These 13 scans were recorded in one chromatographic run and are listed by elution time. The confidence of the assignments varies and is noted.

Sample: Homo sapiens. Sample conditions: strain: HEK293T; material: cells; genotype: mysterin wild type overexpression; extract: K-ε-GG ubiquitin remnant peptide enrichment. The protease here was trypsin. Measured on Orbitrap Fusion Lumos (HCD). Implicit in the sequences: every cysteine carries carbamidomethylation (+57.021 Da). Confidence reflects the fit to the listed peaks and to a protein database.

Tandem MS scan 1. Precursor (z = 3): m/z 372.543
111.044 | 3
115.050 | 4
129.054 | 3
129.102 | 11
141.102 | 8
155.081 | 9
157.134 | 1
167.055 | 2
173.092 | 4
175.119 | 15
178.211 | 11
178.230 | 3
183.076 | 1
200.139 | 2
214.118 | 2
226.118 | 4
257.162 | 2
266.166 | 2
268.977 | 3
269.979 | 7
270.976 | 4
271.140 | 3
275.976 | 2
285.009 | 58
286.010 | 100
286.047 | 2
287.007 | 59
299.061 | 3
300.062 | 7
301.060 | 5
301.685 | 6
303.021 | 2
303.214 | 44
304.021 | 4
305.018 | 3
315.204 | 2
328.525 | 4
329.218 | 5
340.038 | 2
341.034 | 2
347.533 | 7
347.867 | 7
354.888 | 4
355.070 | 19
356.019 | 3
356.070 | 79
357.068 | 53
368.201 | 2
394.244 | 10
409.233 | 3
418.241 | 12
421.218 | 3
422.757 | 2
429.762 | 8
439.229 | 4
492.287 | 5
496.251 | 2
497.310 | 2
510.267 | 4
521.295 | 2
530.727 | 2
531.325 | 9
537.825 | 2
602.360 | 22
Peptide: EAAK[GG]ALDKR (99%)
Fragment ions:
111.044 | 3 n/a
115.050 | 4 n/a
129.054 | 3 n/a
129.102 | 11 n/a
141.102 | 8 n/a
155.081 | 9 n/a
157.134 | 1 n/a
167.055 | 2 n/a
173.092 | 4 a2
175.119 | 15 y1
178.211 | 11 n/a
178.230 | 3 n/a
183.076 | 1 b2-H2O
200.139 | 2 n/a
214.118 | 2 n/a
226.118 | 4 n/a
257.162 | 2 y4-H2O++
266.166 | 2 y4++
268.977 | 3 n/a
269.979 | 7 n/a
270.976 | 4 n/a
271.140 | 3 n/a
275.976 | 2 n/a
285.009 | 58 n/a
286.010 | 100 n/a
286.047 | 2 n/a
287.007 | 59 n/a
299.061 | 3 n/a
300.062 | 7 n/a
301.060 | 5 n/a
301.685 | 6 y5++
303.021 | 2 n/a
303.214 | 44 y2
304.021 | 4 n/a
305.018 | 3 n/a
315.204 | 2 n/a
328.525 | 4 n/a
329.218 | 5 n/a
340.038 | 2 n/a
341.034 | 2 n/a
347.533 | 7 n/a
347.867 | 7 n/a
354.888 | 4 n/a
355.070 | 19 n/a
356.019 | 3 n/a
356.070 | 79 n/a
357.068 | 53 n/a
368.201 | 2 n/a
394.244 | 10 n/a
409.233 | 3 n/a
418.241 | 12 y3
421.218 | 3 n/a
422.757 | 2 y6++
429.762 | 8 n/a
439.229 | 4 n/a
492.287 | 5 n/a
496.251 | 2 b4-H2O
497.310 | 2 n/a
510.267 | 4 n/a
521.295 | 2 n/a
530.727 | 2 n/a
531.325 | 9 y4
537.825 | 2 n/a
602.360 | 22 y5

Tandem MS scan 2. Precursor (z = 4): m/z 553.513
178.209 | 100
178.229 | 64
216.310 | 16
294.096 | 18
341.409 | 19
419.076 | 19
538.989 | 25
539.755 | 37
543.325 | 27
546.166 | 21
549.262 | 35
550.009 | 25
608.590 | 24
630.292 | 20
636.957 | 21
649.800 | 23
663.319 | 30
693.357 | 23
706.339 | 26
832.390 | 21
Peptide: K[GG]KCPSTHSEELHDCIQK (55%); alternatively KK[GG]CPSTHSEELHDCIQK (30%)
The peaks do not settle the modification site.
Fragment ions (first sequence):
178.209 | 100 n/a
178.229 | 64 n/a
216.310 | 16 n/a
294.096 | 18 n/a
341.409 | 19 n/a
419.076 | 19 n/a
538.989 | 25 n/a
539.755 | 37 n/a
543.325 | 27 n/a
546.166 | 21 n/a
549.262 | 35 precursor-NH3++++
550.009 | 25 n/a
608.590 | 24 b14+++
630.292 | 20 n/a
636.957 | 21 n/a
649.800 | 23 b10++
663.319 | 30 y5
693.357 | 23 n/a
706.339 | 26 b11++
832.390 | 21 b13++

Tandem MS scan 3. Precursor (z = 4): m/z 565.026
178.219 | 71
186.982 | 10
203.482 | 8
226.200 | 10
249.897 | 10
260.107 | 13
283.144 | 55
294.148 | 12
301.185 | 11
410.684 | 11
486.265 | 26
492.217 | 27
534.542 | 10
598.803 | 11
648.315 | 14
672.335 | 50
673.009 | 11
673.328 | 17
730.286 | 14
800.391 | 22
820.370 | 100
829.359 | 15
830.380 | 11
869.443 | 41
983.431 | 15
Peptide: KDPSK[GG]NQGGGLSSSGAGEGQGPK (45%); alternatively K[GG]DPSKNQGGGLSSSGAGEGQGPK (40%)
The peaks do not settle the modification site.
Fragment ions (first sequence):
178.219 | 71 n/a
186.982 | 10 n/a
203.482 | 8 n/a
226.200 | 10 n/a
249.897 | 10 n/a
260.107 | 13 n/a
283.144 | 55 n/a
294.148 | 12 n/a
301.185 | 11 y3
410.684 | 11 n/a
486.265 | 26 y5
492.217 | 27 n/a
534.542 | 10 n/a
598.803 | 11 b11++
648.315 | 14 n/a
672.335 | 50 y7
673.009 | 11 n/a
673.328 | 17 y16++
730.286 | 14 n/a
800.391 | 22 y9
820.370 | 100 n/a
829.359 | 15 n/a
830.380 | 11 n/a
869.443 | 41 n/a
983.431 | 15 n/a

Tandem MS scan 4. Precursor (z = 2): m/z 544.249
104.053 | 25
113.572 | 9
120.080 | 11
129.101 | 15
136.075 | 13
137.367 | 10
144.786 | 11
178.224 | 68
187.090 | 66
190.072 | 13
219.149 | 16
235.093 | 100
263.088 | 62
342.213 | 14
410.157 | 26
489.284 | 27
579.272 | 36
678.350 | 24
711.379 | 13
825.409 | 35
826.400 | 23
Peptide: MMFVK[GG]SSGS (90%)
Fragment ions:
104.053 | 25 imm(M)
113.572 | 9 n/a
120.080 | 11 imm(F)
129.101 | 15 n/a
136.075 | 13 n/a
137.367 | 10 n/a
144.786 | 11 n/a
178.224 | 68 n/a
187.090 | 66 n/a
190.072 | 13 n/a
219.149 | 16 n/a
235.093 | 100 a2
263.088 | 62 b2
342.213 | 14 internal VK[GG]
410.157 | 26 b3
489.284 | 27 internal FVK[GG]
579.272 | 36 y5
678.350 | 24 y6
711.379 | 13 n/a
825.409 | 35 y7
826.400 | 23 n/a

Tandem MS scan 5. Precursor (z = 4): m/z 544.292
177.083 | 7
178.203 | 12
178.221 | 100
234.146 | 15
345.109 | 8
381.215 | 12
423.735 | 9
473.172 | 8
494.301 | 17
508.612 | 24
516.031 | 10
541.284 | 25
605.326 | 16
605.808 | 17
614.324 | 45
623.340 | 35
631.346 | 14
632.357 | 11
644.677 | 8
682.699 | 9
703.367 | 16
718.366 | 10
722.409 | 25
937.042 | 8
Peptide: KPSASERLPDEK[GG]VELFSK (90%)
Fragment ions:
177.083 | 7 n/a
178.203 | 12 n/a
178.221 | 100 n/a
234.146 | 15 y2
345.109 | 8 n/a
381.215 | 12 y3
423.735 | 9 n/a
473.172 | 8 n/a
494.301 | 17 y4
508.612 | 24 n/a
516.031 | 10 n/a
541.284 | 25 b10++
605.326 | 16 y5-H2O
605.808 | 17 b11++
614.324 | 45 n/a
623.340 | 35 y5
631.346 | 14 n/a
632.357 | 11 n/a
644.677 | 8 n/a
682.699 | 9 y17+++
703.367 | 16 n/a
718.366 | 10 b12-NH3++
722.409 | 25 y6
937.042 | 8 n/a

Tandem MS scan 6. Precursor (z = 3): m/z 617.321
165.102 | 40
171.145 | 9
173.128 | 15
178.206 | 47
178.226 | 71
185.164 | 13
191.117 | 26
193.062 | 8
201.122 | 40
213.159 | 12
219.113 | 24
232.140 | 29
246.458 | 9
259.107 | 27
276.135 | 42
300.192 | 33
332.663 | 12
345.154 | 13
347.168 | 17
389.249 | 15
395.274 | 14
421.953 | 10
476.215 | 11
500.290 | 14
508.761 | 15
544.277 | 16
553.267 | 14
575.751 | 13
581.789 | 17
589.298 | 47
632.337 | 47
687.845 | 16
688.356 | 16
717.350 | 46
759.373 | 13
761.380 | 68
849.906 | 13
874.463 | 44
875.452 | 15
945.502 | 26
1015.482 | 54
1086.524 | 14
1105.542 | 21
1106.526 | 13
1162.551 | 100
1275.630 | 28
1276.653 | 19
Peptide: FQSIVIGCALEDQK[GG]K (85%); alternatively FQSIVIGCALEDQKK[GG] (15%)
The peaks do not settle the modification site.
Fragment ions (first sequence):
165.102 | 40 n/a
171.145 | 9 n/a
173.128 | 15 internal SI-CO
178.206 | 47 n/a
178.226 | 71 n/a
185.164 | 13 internal IV-CO
191.117 | 26 n/a
193.062 | 8 n/a
201.122 | 40 internal SI
213.159 | 12 internal IV
219.113 | 24 n/a
232.140 | 29 n/a
246.458 | 9 n/a
259.107 | 27 b2-NH3
276.135 | 42 b2
300.192 | 33 internal SIV
332.663 | 12 n/a
345.154 | 13 b3-H2O
347.168 | 17 n/a
389.249 | 15 y2
395.274 | 14 n/a
421.953 | 10 n/a
476.215 | 11 n/a
500.290 | 14 y3-NH3
508.761 | 15 n/a
544.277 | 16 n/a
553.267 | 14 y8++
575.751 | 13 n/a
581.789 | 17 y9++
589.298 | 47 n/a
632.337 | 47 y4
687.845 | 16 y11++
688.356 | 16 n/a
717.350 | 46 n/a
759.373 | 13 n/a
761.380 | 68 y5
849.906 | 13 n/a
874.463 | 44 y6
875.452 | 15 n/a
945.502 | 26 y7
1015.482 | 54 n/a
1086.524 | 14 n/a
1105.542 | 21 y8
1106.526 | 13 n/a
1162.551 | 100 y9
1275.630 | 28 y10
1276.653 | 19 n/a

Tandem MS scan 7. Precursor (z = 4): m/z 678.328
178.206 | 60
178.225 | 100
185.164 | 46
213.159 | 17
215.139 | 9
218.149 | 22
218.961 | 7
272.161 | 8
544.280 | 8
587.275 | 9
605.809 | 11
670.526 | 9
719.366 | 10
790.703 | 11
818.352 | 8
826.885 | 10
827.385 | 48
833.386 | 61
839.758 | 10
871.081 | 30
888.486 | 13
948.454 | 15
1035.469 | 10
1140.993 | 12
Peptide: VIECDVVKDYAFVHMEK[GG]EADAK (60%); alternatively VIECDVVK[GG]DYAFVHMEKEADAK (30%)
The peaks do not settle the modification site.
Fragment ions (first sequence):
178.206 | 60 n/a
178.225 | 100 n/a
185.164 | 46 a2
213.159 | 17 b2
215.139 | 9 n/a
218.149 | 22 y2
218.961 | 7 n/a
272.161 | 8 n/a
544.280 | 8 n/a
587.275 | 9 n/a
605.809 | 11 n/a
670.526 | 9 n/a
719.366 | 10 n/a
790.703 | 11 n/a
818.352 | 8 n/a
826.885 | 10 y13++
827.385 | 48 n/a
833.386 | 61 y20+++
839.758 | 10 n/a
871.081 | 30 y21+++
888.486 | 13 n/a
948.454 | 15 y15++
1035.469 | 10 y8
1140.993 | 12 n/a

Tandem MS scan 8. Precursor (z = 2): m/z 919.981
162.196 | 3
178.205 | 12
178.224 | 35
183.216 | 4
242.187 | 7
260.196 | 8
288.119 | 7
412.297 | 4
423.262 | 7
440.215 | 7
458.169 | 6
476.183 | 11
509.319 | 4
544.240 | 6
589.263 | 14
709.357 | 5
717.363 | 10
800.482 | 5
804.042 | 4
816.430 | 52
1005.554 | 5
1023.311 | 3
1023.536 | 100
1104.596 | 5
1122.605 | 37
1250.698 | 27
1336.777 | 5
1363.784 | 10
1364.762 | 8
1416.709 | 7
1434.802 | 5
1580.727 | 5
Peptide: GMSEALKVPSSTVEYLK (90%)
Fragment ions:
162.196 | 3 n/a
178.205 | 12 n/a
178.224 | 35 n/a
183.216 | 4 n/a
242.187 | 7 y2-H2O
260.196 | 8 y2
288.119 | 7 internal SEA
412.297 | 4 n/a
423.262 | 7 y3
440.215 | 7 n/a
458.169 | 6 b5-H2O
476.183 | 11 b5
509.319 | 4 n/a
544.240 | 6 n/a
589.263 | 14 b6
709.357 | 5 n/a
717.363 | 10 b7
800.482 | 5 n/a
804.042 | 4 n/a
816.430 | 52 b8
1005.554 | 5 n/a
1023.311 | 3 n/a
1023.536 | 100 y9
1104.596 | 5 y10-H2O
1122.605 | 37 y10
1250.698 | 27 y11
1336.777 | 5 n/a
1363.784 | 10 y12
1364.762 | 8 n/a
1416.709 | 7 b14
1434.802 | 5 y13
1580.727 | 5 n/a

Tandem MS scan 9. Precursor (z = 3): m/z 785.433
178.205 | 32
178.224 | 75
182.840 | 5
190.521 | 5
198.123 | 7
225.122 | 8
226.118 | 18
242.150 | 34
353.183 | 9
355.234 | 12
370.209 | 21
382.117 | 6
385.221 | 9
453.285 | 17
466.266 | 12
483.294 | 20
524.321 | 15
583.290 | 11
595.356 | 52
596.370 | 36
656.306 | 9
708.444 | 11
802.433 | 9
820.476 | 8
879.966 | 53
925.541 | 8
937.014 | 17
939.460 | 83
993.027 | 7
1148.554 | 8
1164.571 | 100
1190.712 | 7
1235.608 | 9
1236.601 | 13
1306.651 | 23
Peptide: LQQLLPLK[GG]AAPQPSVSCVYK (90%)
Fragment ions:
178.205 | 32 n/a
178.224 | 75 n/a
182.840 | 5 n/a
190.521 | 5 n/a
198.123 | 7 internal PQ-CO
225.122 | 8 b2-NH3
226.118 | 18 internal PQ
242.150 | 34 b2
353.183 | 9 b3-NH3
355.234 | 12 internal QLL
370.209 | 21 b3
382.117 | 6 n/a
385.221 | 9 internal K[GG]AA
453.285 | 17 internal PLK[GG]
466.266 | 12 b4-NH3
483.294 | 20 b4
524.321 | 15 internal PLK[GG]A
583.290 | 11 n/a
595.356 | 52 internal PLK[GG]AA
596.370 | 36 b5
656.306 | 9 y5
708.444 | 11 n/a
802.433 | 9 n/a
820.476 | 8 n/a
879.966 | 53 y15++
925.541 | 8 n/a
937.014 | 17 n/a
939.460 | 83 y8
993.027 | 7 n/a
1148.554 | 8 n/a
1164.571 | 100 y10
1190.712 | 7 b10
1235.608 | 9 y11
1236.601 | 13 y11 13C
1306.651 | 23 y12

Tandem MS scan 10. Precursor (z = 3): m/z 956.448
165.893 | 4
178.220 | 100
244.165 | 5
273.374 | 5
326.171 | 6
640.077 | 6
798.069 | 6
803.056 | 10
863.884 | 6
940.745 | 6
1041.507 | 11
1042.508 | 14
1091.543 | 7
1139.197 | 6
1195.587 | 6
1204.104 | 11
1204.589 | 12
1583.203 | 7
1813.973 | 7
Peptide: [Gln->pyro-Glu]-QDFSPEVLK[GG]LANEERDAENPDEPK (60%)
Fragment ions:
165.893 | 4 n/a
178.220 | 100 n/a
244.165 | 5 y2
273.374 | 5 n/a
326.171 | 6 n/a
640.077 | 6 n/a
798.069 | 6 n/a
803.056 | 10 n/a
863.884 | 6 y15++
940.745 | 6 n/a
1041.507 | 11 y17++
1042.508 | 14 n/a
1091.543 | 7 n/a
1139.197 | 6 n/a
1195.587 | 6 y20-NH3++
1204.104 | 11 y20++
1204.589 | 12 n/a
1583.203 | 7 n/a
1813.973 | 7 n/a

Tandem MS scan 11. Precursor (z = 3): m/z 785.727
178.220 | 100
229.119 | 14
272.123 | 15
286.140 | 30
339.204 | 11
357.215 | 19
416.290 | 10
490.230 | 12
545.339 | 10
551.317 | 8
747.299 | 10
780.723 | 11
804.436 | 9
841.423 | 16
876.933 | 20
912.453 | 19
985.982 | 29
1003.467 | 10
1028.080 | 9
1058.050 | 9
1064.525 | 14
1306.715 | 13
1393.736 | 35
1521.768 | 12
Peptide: IDGVFAACQSGSFDK[GG]LEAVVK (98%)
Fragment ions:
178.220 | 100 n/a
229.119 | 14 b2
272.123 | 15 internal DGV
286.140 | 30 b3
339.204 | 11 n/a
357.215 | 19 n/a
416.290 | 10 y4
490.230 | 12 n/a
545.339 | 10 y5
551.317 | 8 n/a
747.299 | 10 n/a
780.723 | 11 n/a
804.436 | 9 n/a
841.423 | 16 y14++
876.933 | 20 y15++
912.453 | 19 y16++
985.982 | 29 y17++
1003.467 | 10 n/a
1028.080 | 9 n/a
1058.050 | 9 n/a
1064.525 | 14 n/a
1306.715 | 13 y11
1393.736 | 35 y12
1521.768 | 12 y13

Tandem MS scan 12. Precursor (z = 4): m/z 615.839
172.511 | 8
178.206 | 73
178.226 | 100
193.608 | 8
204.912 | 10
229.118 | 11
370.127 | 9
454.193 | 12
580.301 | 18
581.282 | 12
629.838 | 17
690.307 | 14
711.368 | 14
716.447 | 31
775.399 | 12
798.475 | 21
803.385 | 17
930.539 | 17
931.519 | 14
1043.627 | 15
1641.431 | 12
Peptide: LK[GG]TVLELQYVLDKLGDDEVR (90%)
Fragment ions:
172.511 | 8 n/a
178.206 | 73 n/a
178.226 | 100 n/a
193.608 | 8 y3-NH3++
204.912 | 10 n/a
229.118 | 11 n/a
370.127 | 9 n/a
454.193 | 12 n/a
580.301 | 18 y10++
581.282 | 12 n/a
629.838 | 17 y11++
690.307 | 14 y6
711.368 | 14 y12++
716.447 | 31 n/a
775.399 | 12 y13++
798.475 | 21 b6
803.385 | 17 y7
930.539 | 17 n/a
931.519 | 14 n/a
1043.627 | 15 n/a
1641.431 | 12 n/a

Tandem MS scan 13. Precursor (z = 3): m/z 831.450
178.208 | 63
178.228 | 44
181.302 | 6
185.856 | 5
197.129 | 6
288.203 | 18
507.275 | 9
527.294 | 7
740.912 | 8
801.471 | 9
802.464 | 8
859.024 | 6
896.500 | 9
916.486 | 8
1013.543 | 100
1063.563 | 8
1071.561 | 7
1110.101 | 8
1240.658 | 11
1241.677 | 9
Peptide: VPLK[GG]CLAQEVNIPDWIVDLR (90%)
Fragment ions:
178.208 | 63 n/a
178.228 | 44 n/a
181.302 | 6 n/a
185.856 | 5 n/a
197.129 | 6 b2
288.203 | 18 y2
507.275 | 9 y8++
527.294 | 7 n/a
740.912 | 8 n/a
801.471 | 9 y6
802.464 | 8 n/a
859.024 | 6 n/a
896.500 | 9 b7
916.486 | 8 y7
1013.543 | 100 y8
1063.563 | 8 n/a
1071.561 | 7 n/a
1110.101 | 8 n/a
1240.658 | 11 y10
1241.677 | 9 n/a